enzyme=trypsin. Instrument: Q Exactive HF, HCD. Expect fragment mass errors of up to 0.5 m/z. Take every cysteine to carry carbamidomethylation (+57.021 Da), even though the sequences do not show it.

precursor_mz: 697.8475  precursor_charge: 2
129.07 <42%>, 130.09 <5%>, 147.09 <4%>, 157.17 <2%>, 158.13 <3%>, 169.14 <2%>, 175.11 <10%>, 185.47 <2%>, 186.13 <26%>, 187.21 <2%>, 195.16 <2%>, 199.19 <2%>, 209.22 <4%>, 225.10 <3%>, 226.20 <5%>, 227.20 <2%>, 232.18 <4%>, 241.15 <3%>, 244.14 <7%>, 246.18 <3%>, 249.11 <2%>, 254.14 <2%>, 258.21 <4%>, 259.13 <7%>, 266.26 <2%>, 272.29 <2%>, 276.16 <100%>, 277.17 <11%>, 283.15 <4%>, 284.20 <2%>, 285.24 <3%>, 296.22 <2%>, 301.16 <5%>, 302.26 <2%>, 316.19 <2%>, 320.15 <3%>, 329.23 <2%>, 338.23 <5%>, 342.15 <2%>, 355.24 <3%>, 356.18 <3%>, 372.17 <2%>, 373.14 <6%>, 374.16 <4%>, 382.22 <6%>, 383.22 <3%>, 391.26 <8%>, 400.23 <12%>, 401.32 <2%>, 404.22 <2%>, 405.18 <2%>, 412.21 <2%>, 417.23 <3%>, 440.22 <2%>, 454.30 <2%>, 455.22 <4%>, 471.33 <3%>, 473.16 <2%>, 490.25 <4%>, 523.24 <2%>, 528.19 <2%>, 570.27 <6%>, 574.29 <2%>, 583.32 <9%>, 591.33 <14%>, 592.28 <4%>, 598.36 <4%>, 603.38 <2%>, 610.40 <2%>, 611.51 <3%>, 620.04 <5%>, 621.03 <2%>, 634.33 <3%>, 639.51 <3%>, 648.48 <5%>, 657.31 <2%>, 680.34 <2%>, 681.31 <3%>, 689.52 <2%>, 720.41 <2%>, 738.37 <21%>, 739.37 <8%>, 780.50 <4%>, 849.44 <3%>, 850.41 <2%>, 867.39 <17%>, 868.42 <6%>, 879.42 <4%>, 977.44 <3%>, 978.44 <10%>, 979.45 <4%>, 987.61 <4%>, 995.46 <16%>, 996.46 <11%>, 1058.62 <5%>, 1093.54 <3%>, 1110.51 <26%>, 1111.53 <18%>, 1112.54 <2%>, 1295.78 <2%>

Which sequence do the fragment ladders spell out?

With a charge of 2+, the precursor at m/z 697.8475 amounts to 1393.680 Da as a neutral molecule.

Reading from the C-terminal end, the y series starts at water plus a proton (19.018):
y1 175.11: +156.09 = R
y2 276.16: +101.05 = T
y3 391.26: +115.10 = D
y4 490.25: +98.99 = V
y5 591.33: +101.08 = T
y6 738.37: +147.04 = F
y7 867.39: +129.02 = E
y8 995.46: +128.07 = K/Q
y9 1110.51: +115.05 = D
From the last y ion up to MH+: 284.18 = a gap consistent with F + H, or H + M(+15.99), or K/Q + R

In the b series, reading runs from the N-terminus and begins at a proton (1.007):
b? 285.24: +284.23 = a gap consistent with F + H, or H + M(+15.99), or K/Q + R
b? 400.23: +114.99 = D
b? 528.19: +127.96 = K/Q
b? 657.31: +129.12 = E

The steps fix <284.23>D(K/Q)EFTVDTR, where a mass stands for residues that they leave open.

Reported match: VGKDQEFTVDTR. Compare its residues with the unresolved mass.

The gap of 284.23 is VGK, calculated 284.185.
The peptide's calculated mass is 1393.684 Da.

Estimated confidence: confident, 99%
Fragment assignments: 276.16 = y2, 129.07 = a2, 1110.51 = y9, 738.37 = y6, 1111.53 = y9 13C, 867.39 = y7, 995.46 = y8, 591.33 = y5, 400.23 = b4, 996.46 = y8 13C, 175.11 = y1, 978.44 = y8-NH3, 739.37 = y6 13C, 391.26 = y3, 259.13 = y2-NH3, 868.42 = y7 13C, 382.22 = b4-H2O, 373.14 = y3-H2O, 490.25 = y4, 979.45 = y8-NH3 13C, 258.21 = y2-H2O, 592.28 = y5 13C, 1093.54 = y9-NH3, 849.44 = y7-H2O, 977.44 = y8-H2O, 285.24 = b3, 158.13 = y1-NH3, 528.19 = b5, 657.31 = b6, 720.41 = y6-H2O, 372.17 = a4, 574.29 = y5-NH3, 401.32 = b4 13C